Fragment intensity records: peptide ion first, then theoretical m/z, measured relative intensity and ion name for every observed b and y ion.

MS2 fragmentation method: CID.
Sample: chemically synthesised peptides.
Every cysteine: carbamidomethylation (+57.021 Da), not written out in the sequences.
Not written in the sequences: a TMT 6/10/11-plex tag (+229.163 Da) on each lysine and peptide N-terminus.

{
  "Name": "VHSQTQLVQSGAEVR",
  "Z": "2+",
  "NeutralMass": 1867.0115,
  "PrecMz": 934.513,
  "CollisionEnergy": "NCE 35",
  "mass_to_charge": [274.187, 329.239, 373.693, 403.230, 423.227, 466.298, 474.267, 512.293, 531.289, 553.330, 561.827, 594.323, 618.321, 625.856, 669.372, 681.388, 697.883, 733.402, 746.379, 770.397, 782.436, 797.923, 845.448, 847.457, 910.494, 958.532, 1023.578, 1086.590, 1122.647, 1187.638, 1250.705, 1315.696, 1337.737, 1394.759, 1402.729, 1465.796, 1539.787, 1594.839, 1693.907],
  "abundance": [19, 55, 1, 4, 2, 50, 4, 21, 17, 31, 15, 1, 42, 10, 7, 38, 5, 10, 74, 94, 20, 19, 82, 22, 55, 44, 79, 36, 77, 65, 36, 38, 6, 4, 89, 10, 100, 38, 20],
  "label": ["y2", "b1", "y7^2", "y3", "y8^2", "b2", "y4", "b7^2", "y5", "b3", "b8^2", "y11^2", "y6", "b9^2", "b10^2", "b4", "b11^2", "b12^2", "y7", "y14^2", "b5", "b13^2", "y8", "b14^2", "b6", "y9", "b7", "y10", "b8", "y11", "b9", "y12", "b10", "b11", "y13", "b12", "y14", "b13", "b14"]
}

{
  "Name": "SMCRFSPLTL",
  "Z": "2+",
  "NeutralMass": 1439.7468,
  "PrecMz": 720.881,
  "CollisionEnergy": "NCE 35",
  "mass_to_charge": [233.150, 317.202, 417.248, 443.286, 448.243, 456.225, 499.741, 530.318, 548.267, 562.783, 604.810, 608.273, 655.333, 677.387, 764.375, 833.488, 911.443, 993.519, 998.475, 1124.559, 1208.612],
  "abundance": [5, 7, 1, 11, 7, 8, 28, 18, 11, 5, 92, 12, 100, 7, 6, 4, 6, 7, 24, 11, 12],
  "label": ["y2", "b1", "y7^2", "y4", "b2", "b5^2", "b6^2", "y5", "b7^2", "y9^2", "b8^2", "b3", "b9^2", "y6", "b4", "y7", "b5", "y8", "b6", "y9", "b8"]
}

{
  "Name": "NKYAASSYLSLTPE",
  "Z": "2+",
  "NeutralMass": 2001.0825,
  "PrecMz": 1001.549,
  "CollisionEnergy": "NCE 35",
  "mass_to_charge": [590.840, 672.372, 728.914, 772.430, 822.424, 828.972, 829.946, 864.534, 879.496, 928.022, 935.571, 1093.641, 1343.736, 1456.820, 1656.936, 1757.984],
  "abundance": [2, 9, 17, 20, 2, 12, 7, 2, 100, 5, 2, 1, 2, 2, 1, 3],
  "label": ["b7^2", "b8^2", "b9^2", "b10^2", "y7", "b11^2", "y13^2", "b3", "b12^2", "b13^2", "b4", "b6", "b8", "b9", "b11", "b12"]
}

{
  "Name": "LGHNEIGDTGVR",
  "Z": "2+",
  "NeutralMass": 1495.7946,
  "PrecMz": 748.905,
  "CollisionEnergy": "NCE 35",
  "mass_to_charge": [331.209, 343.254, 400.276, 432.257, 447.256, 475.766, 533.280, 537.335, 547.283, 577.781, 583.804, 604.305, 612.315, 651.378, 661.849, 717.389, 780.420, 846.432, 893.504, 950.526, 960.474, 1065.553, 1097.533, 1154.555, 1166.600, 1223.622, 1322.690],
  "abundance": [1, 8, 5, 92, 2, 1, 2, 7, 2, 2, 2, 6, 8, 8, 4, 15, 18, 4, 10, 3, 9, 100, 6, 18, 1, 2, 8],
  "label": ["y3", "b1", "b2", "y4", "b6^2", "b7^2", "b8^2", "b3", "y5", "y11^2", "b9^2", "y6", "b10^2", "b4", "b11^2", "y7", "b5", "y8", "b6", "b7", "y9", "b8", "y10", "y11", "b9", "b10", "b11"]
}